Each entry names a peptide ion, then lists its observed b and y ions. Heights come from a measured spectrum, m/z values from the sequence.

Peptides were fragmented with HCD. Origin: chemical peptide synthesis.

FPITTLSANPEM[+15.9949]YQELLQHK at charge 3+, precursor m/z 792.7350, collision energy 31
147.113 = 31 (y1)
245.128 = 77 (b2)
284.172 = 64 (y2)
358.213 = 25 (b3)
412.230 = 24 (y3)
448.253 = 6 (y7(2+))
459.260 = 23 (b4)
525.314 = 37 (y4)
529.785 = 6 (y8(2+))
560.308 = 9 (b5)
603.303 = 9 (y9(2+))
638.398 = 35 (y5)
673.392 = 18 (b6)
716.350 = 100 (y11(2+))
760.424 = 7 (b7)
767.441 = 63 (y6)
773.372 = 27 (y12(2+))
808.891 = 9 (y13(2+))
831.461 = 15 (b8)
852.406 = 26 (y14(2+))
895.500 = 45 (y7)
908.949 = 8 (y15(2+))
945.504 = 73 (b9)
959.472 = 9 (y16(2+))
1058.563 = 68 (y8)
1066.538 = 8 (y18(2+))
1205.598 = 40 (y9)
1334.641 = 6 (y10)
1431.694 = 73 (y11)
1545.737 = 10 (y12)

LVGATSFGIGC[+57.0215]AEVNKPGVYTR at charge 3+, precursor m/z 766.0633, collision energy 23
175.119 = 1 (y1)
213.160 = 21 (b2)
270.181 = 7 (b3)
276.167 = 1 (y2)
341.218 = 7 (b4)
346.690 = 1 (y6(2+))
410.737 = 1 (y7(2+))
439.230 = 1 (y3)
442.266 = 3 (b5)
467.759 = 1 (y8(2+))
517.293 = 1 (y9(2+))
529.298 = 2 (b6)
581.814 = 1 (y10(2+))
595.320 = 1 (y5)
617.333 = 1 (y11(2+))
676.366 = 2 (b7)
692.373 = 8 (y6)
697.348 = 2 (y12(2+))
725.859 = 16 (y13(2+))
733.388 = 1 (b8)
782.401 = 5 (y14(2+))
810.912 = 29 (y15(2+))
820.468 = 1 (y7)
846.472 = 1 (b9)
884.446 = 18 (y16(2+))
927.962 = 24 (y17(2+))
934.510 = 2 (y8)
978.486 = 33 (y18(2+))
1014.004 = 5 (y19(2+))
1042.515 = 100 (y20(2+))
1092.049 = 3 (y21(2+))
1233.659 = 1 (y11)
1393.689 = 1 (y12)
1450.711 = 1 (y13)

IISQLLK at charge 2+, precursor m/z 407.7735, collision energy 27
147.113 = 5 (y1)
227.175 = 12 (b2)
260.197 = 8 (y2)
314.207 = 1 (b3)
351.231 = 1 (y6(2+))
373.281 = 6 (y3)
442.266 = 8 (b4)
501.340 = 2 (y4)
555.350 = 2 (b5)
588.372 = 100 (y5)
701.456 = 35 (y6)

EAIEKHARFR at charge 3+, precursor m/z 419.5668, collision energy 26
175.119 = 3 (y1)
201.087 = 11 (b2)
275.166 = 6 (y4(2+))
314.171 = 1 (b3)
322.187 = 1 (y2)
343.696 = 29 (y5(2+))
407.743 = 55 (y6(2+))
472.265 = 100 (y7(2+))
528.807 = 90 (y8(2+))
541.791 = 3 (b9(2+))
564.325 = 24 (y9(2+))

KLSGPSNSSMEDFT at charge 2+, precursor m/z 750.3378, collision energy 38
120.066 = 100 (y1)
242.186 = 45 (b2)
267.134 = 95 (y2)
329.218 = 29 (b3)
386.240 = 22 (b4)
570.325 = 24 (b6)
684.367 = 42 (b7)
771.400 = 40 (b8)
858.432 = 83 (b9)
989.472 = 44 (b10)
1118.515 = 21 (b11)
1233.542 = 81 (b12)